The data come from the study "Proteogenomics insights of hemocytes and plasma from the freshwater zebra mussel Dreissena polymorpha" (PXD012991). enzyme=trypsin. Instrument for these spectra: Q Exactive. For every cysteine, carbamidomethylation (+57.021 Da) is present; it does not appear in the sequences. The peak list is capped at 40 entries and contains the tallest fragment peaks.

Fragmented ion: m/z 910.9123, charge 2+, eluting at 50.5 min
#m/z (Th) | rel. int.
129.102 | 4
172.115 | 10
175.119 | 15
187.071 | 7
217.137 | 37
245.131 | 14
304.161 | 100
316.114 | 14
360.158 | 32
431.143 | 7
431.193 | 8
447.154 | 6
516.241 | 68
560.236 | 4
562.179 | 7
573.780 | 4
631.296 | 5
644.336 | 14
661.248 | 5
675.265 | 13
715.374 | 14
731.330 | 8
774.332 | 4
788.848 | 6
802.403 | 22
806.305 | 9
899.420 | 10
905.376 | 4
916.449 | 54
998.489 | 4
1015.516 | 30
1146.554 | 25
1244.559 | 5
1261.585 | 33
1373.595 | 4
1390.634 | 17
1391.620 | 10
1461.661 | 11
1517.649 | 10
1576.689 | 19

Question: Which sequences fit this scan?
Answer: MLDAEDMVNSAKPDER (almost certain, 99%)

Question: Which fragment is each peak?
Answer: [(175.119, "y1"), (187.071, "int(DA)"), (217.137, "a2"), (245.131, "b2"), (304.161, "y2"), (316.114, "int(DAE)"), (360.158, "b3"), (431.143, "int(DAED)"), (431.193, "b4"), (447.154, "int(AEDM)"), (516.241, "y4"), (560.236, "b5"), (573.780, "y10^2"), (631.296, "y11^2"), (644.336, "y5"), (675.265, "b6"), (715.374, "y6"), (731.330, "y13^2"), (788.848, "y14^2"), (802.403, "y7"), (806.305, "b7"), (899.420, "y8-NH3"), (905.376, "b8"), (916.449, "y8"), (998.489, "y9-NH3"), (1015.516, "y9"), (1146.554, "y10"), (1244.559, "y11-NH3"), (1261.585, "y11"), (1373.595, "y12-NH3"), (1390.634, "y12"), (1461.661, "y13"), (1517.649, "b14"), (1576.689, "y14")]